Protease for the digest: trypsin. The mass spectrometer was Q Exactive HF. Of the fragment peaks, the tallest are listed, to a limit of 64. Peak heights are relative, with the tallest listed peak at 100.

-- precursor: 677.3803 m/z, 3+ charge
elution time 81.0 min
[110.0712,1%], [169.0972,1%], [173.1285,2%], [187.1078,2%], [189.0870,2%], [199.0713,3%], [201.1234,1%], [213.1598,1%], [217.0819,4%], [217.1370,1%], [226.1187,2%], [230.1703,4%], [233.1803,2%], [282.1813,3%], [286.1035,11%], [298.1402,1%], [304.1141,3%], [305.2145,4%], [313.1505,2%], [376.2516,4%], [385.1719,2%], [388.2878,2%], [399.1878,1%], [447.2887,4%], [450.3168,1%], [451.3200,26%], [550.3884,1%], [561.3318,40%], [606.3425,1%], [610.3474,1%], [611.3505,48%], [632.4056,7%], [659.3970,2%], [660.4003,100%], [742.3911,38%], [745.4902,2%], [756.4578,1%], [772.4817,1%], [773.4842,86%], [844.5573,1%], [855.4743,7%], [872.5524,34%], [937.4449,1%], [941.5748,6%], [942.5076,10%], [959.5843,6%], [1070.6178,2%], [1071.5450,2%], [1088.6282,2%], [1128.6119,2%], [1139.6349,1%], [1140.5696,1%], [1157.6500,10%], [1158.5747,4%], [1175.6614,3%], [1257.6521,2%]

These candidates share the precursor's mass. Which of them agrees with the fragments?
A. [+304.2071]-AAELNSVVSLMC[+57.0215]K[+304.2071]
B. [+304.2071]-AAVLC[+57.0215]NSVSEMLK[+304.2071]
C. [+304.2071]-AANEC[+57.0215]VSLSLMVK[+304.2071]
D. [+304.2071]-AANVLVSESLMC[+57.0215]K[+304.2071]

Candidate D. Per candidate, the matched b and y ions number 9 for A, 4 for B, 5 for C and 17 for D.

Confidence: near certain, 99%
Peaks accounted for:
169.0972	int VS-H2O
173.1285	int SL-CO
187.1078	int VS
189.0870	int SE-CO
199.0713	int SE-H2O
201.1234	int SL
213.1598	int VL
217.0819	int SE
286.1035	int SES-H2O
304.1141	int SES
305.2145	cleaved tag
376.2516	b1
447.2887	b2
451.3200	y1
561.3318	b3
611.3505	y2
632.4056	a4
660.4003	b4
742.3911	y3
745.4902	a5
756.4578	b5-NH3
773.4842	b5
844.5573	a6
855.4743	y4
872.5524	b6
941.5748	b7-H2O
942.5076	y5
959.5843	b7
1070.6178	b8-H2O
1071.5450	y6
1088.6282	b8
1140.5696	y7-H2O
1157.6500	b9-H2O
1158.5747	y7
1175.6614	b9
1257.6521	y8